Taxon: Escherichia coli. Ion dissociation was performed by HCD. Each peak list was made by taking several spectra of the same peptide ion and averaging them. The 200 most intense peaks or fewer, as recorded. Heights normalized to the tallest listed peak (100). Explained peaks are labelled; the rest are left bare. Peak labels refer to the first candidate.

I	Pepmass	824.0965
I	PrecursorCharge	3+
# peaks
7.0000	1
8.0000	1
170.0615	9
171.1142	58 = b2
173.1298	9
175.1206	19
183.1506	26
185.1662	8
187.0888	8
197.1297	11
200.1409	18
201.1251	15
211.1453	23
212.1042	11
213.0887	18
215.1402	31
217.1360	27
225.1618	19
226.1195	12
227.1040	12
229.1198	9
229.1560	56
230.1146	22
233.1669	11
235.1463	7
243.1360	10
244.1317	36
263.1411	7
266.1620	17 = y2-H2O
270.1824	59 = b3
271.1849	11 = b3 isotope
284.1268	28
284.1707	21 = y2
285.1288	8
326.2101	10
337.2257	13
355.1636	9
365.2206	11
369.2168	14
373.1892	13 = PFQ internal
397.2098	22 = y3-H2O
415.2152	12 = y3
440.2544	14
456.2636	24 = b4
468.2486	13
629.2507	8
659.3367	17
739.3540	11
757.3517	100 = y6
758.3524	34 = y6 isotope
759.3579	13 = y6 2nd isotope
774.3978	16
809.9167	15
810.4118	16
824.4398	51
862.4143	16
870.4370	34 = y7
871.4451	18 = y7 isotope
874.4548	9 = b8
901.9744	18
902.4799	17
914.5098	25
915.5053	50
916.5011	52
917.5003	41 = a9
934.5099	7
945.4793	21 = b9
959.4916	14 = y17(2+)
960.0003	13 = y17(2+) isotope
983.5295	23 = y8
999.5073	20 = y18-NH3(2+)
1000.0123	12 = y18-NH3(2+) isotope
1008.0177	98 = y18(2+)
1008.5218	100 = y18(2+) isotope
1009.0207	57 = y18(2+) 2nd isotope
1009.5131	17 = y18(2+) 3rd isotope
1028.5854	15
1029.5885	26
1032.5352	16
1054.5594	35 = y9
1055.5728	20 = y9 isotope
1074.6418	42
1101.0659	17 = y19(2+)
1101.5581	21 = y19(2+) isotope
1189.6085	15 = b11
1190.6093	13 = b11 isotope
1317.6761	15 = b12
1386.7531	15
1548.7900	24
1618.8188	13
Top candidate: GIVWPDAIAPFQVAILPMNMHK plus a sodium ion in place of a proton (+21.982 Da), site not determined
Confidence in the match: confident
Species: Escherichia coli